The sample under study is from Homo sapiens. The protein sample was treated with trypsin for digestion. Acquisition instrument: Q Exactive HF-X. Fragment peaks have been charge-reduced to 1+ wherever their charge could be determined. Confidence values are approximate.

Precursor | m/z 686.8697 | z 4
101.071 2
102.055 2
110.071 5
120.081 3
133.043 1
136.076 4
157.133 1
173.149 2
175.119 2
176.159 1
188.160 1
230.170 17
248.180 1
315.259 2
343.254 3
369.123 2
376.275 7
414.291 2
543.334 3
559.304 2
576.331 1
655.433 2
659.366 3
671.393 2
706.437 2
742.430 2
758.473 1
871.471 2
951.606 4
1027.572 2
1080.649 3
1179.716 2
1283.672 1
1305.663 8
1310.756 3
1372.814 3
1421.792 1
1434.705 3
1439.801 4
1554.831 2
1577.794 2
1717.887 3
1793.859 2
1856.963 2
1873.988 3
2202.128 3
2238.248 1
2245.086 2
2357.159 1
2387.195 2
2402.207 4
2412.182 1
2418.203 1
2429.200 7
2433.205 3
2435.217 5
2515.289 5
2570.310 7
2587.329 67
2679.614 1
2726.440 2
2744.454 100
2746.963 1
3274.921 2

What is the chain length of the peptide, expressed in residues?
17 residues.

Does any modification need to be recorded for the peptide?
Yes, it carries a TMT 6/10/11-plex tag on the N-terminus, a TMT 6/10/11-plex tag on K16 and a TMT 6/10/11-plex tag on K17.

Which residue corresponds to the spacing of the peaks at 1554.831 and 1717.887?
A residue mass of 163.063, that of tyrosine (Y), matches the observed gap of 163.056.

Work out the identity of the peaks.
ion	m/z
y(1) +K(tmt)	376.275
y(4) +SMK(tmt)	951.606
y(5) +E	1080.649
y(6) +V	1179.716
y(7) +M	1310.756
y(8) +E	1439.801
y(9) +D	1554.831
y(10) +Y	1717.887
y(11) +R	1873.988
y(14) +QAE	2202.128
y(16) +AE	2402.207
b(1) +(tmt)-L	343.254
b(2) +A	414.291
b(3) +E	543.334
b(4) +Q	671.393
b(5) +A	742.430
b(6) +E	871.471
b(7) +R	1027.572
b(9) +YD	1305.663
b(10) +E	1434.705
b(13) +MVE	1793.859
y(8)-H2O	1421.792
y(11)-NH3	1856.963
a(1)	315.259
p	2744.454
immonium Q	101.071
immonium E	102.055
immonium Y	136.076
tag ion	230.170

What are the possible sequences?
(tmt)-LAEQAERYDEMVESMK(tmt)K(tmt)
Certainty: 99%

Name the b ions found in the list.
b1, b2, b3, b4, b5, b6, b7, b9, b10 and b13.

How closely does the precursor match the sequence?
By calculation the m/z is 686.8696, which means an error of +0.1 ppm.

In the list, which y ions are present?
y1, y4, y5, y6, y7, y8, y9, y10, y11, y14 and y16.